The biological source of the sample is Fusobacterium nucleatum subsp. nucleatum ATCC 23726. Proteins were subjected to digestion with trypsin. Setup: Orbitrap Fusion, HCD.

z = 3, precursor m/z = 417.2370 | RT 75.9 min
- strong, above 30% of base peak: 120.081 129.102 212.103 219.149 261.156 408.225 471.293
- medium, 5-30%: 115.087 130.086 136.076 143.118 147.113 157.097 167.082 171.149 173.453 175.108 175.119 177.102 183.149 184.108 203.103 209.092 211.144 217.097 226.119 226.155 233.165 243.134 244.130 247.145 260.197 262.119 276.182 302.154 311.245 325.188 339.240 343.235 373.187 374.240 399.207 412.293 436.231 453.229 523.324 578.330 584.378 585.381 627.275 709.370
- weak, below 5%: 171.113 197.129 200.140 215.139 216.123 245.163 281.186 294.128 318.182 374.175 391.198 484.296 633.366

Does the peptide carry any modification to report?
Negative.

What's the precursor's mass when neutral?
1248.689 Da, the result of (m/z minus 1.00728) times 3.

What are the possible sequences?
  TTKPLMGIFNK (confidence 0.99)

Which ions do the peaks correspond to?
| m/z | ion |
|---|---|
| 120.081 | imm. F |
| 129.102 | y1-H2O |
| 130.086 | y1-NH3 |
| 147.113 | y1 |
| 157.097 | b3-H2O++ |
| 175.108 | a2 |
| 203.103 | b2 |
| 244.130 | y2-NH3 |
| 261.156 | y2 |
| 302.154 | int(LMG) |
| 318.182 | int(GIF) |
| 339.240 | int(KPL) |
| 391.198 | y3-NH3 |
| 399.207 | int(PLMG) |
| 408.225 | y3 |
| 523.324 | b5-H2O |
| 578.330 | y5 |
| 709.370 | y6 |